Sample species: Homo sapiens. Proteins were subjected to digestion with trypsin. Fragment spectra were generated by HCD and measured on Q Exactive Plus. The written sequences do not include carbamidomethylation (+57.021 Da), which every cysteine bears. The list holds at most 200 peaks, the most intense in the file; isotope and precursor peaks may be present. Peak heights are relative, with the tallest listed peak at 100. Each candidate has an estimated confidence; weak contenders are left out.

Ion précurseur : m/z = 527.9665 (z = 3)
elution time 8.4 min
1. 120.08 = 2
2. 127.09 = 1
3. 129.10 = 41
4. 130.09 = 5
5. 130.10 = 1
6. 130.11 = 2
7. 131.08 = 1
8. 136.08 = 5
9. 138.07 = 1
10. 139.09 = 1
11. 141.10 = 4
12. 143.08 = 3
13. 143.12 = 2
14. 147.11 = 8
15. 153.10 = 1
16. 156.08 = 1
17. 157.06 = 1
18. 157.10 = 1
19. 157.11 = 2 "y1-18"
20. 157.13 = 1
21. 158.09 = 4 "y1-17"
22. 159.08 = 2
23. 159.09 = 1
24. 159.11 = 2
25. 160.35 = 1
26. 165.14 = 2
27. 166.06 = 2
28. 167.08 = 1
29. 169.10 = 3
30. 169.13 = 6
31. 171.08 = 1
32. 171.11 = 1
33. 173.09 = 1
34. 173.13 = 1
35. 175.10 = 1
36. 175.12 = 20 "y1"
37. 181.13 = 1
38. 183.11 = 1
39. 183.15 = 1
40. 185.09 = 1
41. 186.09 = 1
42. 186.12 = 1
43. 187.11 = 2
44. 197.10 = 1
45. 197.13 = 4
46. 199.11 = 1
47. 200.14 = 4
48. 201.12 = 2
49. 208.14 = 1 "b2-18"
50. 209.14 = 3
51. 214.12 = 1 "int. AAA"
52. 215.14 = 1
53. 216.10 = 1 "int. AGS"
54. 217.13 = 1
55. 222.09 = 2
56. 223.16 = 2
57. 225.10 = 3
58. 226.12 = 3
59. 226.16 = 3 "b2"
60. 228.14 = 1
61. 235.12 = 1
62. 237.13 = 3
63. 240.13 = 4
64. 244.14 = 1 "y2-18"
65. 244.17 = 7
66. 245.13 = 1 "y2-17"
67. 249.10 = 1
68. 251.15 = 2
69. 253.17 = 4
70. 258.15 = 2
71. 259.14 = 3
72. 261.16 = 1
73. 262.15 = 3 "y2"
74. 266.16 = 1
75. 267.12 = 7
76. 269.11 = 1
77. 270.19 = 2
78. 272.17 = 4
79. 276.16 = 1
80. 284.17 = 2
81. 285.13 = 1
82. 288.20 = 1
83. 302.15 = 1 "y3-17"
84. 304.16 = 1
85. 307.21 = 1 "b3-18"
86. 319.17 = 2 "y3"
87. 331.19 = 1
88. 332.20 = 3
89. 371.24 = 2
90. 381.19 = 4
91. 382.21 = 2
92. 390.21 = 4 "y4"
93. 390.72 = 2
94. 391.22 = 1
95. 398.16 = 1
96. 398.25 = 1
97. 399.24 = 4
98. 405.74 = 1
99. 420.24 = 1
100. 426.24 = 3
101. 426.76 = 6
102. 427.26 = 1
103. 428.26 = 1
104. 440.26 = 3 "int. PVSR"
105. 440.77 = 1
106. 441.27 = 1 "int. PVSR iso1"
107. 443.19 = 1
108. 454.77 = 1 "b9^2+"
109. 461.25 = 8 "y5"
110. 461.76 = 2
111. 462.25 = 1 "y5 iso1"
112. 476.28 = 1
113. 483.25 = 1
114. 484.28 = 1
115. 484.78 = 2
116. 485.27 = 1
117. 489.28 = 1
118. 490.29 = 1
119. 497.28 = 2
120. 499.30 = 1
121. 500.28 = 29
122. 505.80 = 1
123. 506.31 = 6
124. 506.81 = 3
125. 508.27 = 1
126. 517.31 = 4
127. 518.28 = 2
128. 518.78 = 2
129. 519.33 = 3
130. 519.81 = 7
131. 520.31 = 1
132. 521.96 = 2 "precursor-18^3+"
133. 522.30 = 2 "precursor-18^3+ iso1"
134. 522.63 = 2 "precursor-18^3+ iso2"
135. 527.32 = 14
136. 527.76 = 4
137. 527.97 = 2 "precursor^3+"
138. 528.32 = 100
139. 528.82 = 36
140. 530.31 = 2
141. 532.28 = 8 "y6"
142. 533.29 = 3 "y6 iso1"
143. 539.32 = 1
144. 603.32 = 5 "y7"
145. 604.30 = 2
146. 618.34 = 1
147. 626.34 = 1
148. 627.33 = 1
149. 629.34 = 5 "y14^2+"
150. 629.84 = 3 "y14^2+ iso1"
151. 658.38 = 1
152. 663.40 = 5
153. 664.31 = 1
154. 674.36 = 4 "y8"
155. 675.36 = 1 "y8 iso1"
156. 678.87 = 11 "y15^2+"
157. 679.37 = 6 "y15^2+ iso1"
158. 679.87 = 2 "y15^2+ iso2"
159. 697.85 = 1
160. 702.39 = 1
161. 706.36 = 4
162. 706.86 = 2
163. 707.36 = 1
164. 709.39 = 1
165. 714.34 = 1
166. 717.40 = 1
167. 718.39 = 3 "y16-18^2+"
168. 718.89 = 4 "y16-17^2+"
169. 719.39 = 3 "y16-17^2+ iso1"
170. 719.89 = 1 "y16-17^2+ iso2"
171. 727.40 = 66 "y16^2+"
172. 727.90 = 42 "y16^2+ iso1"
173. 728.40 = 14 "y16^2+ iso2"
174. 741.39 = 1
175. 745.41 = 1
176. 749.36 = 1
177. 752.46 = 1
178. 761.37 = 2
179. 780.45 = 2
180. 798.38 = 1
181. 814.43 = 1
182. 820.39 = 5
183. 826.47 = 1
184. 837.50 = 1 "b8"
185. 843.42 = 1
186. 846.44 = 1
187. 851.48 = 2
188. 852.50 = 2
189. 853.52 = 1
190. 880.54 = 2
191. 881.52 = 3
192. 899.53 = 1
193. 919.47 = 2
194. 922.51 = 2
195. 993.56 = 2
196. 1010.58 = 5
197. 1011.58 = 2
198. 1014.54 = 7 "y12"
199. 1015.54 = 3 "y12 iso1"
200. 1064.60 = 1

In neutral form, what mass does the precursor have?
1580.878 Da, the result of (m/z minus 1.00728) times 3.

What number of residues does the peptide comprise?
Residues: 17.

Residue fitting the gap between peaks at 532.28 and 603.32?
Measured gap 71.04 versus residue mass 71.04: a match to alanine (A).

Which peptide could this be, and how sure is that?
KPVSRPATAAAAAAGSR
Confidence in the match: 0.99